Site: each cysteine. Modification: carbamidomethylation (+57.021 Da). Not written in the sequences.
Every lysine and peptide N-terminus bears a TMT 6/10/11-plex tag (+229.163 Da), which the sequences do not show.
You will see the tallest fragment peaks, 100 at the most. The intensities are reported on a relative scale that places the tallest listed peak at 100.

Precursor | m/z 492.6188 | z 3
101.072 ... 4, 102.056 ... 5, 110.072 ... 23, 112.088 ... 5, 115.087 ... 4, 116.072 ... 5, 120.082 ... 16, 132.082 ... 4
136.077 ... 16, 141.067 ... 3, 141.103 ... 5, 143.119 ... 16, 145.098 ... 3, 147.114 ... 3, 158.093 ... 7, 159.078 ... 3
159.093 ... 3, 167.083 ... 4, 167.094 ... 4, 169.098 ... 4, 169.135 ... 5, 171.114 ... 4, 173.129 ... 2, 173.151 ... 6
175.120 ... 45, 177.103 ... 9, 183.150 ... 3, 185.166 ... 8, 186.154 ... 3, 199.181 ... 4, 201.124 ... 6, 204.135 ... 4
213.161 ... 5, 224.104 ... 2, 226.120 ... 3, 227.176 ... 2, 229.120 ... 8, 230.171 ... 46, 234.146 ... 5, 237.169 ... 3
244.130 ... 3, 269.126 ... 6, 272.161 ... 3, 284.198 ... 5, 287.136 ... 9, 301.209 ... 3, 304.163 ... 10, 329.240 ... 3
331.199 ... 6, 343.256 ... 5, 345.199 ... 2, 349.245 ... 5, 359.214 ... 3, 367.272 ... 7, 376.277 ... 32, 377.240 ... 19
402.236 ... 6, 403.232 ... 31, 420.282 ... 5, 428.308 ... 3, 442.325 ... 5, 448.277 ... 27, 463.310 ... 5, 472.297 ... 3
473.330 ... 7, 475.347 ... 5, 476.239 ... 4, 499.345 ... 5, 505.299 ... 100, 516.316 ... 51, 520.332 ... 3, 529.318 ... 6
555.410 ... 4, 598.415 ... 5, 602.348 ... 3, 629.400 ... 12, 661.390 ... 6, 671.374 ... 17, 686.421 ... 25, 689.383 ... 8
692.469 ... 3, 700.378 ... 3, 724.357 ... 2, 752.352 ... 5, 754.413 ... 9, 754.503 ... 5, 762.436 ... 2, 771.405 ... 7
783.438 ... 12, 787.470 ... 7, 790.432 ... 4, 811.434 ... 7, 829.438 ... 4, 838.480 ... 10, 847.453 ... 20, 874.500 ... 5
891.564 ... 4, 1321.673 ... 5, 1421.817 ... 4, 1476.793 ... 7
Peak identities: 175.12 -> y1 | 304.16 -> y2 | 403.23 -> y3 | 516.32 -> y4 | 629.40 -> y5 | 686.42 -> y6 | 787.47 -> y7 | 874.50 -> y8 | 377.24 -> b1 | 448.28 -> b2 | 505.30 -> b3 | 602.35 -> b4 | 689.38 -> b5 | 790.43 -> b6 | 847.45 -> b7 | 158.09 -> y1-NH3 | 287.14 -> y2-NH3 | 671.37 -> b5-H2O | 829.44 -> b7-H2O | 349.25 -> a1 | 420.28 -> a2 | 661.39 -> a5 | 762.44 -> a6 | 141.07 -> int. TG-H2O | 143.12 -> int. GI-CO | 159.08 -> int. TG | 171.11 -> int. GI | 185.17 -> int. IV-CO | 199.18 -> int. II-CO | 201.12 -> int. VE-CO | 213.16 -> int. IV | 226.12 -> int. AGP | 227.18 -> int. II | 229.12 -> int. VE | 272.16 -> int. TGI | 284.20 -> int. GII | 102.06 -> Imm-E | 112.09 -> Imm-R-NH3 | 120.08 -> Imm-F | 230.17 -> intact tag
Likeliest peptide: FAGPSTGIIVER 99%
Elemental formula: C64[13C]4H111N16[15N]O19 | Precursor error: -0.1 ppm | Bond coverage: 11 of 11 | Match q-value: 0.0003 | Measured neutral mass: 1474.835 Da | Order not fixed by the main ion series: none

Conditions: The sample was sourced from Cupriavidus necator H16. The sample: strain: H16; material: cells. Cleaved with trypsin. Note that the instrument was Q Exactive. The peak lists were processed by MaxQuant, which moves fragments of known charge to their 1+ m/z.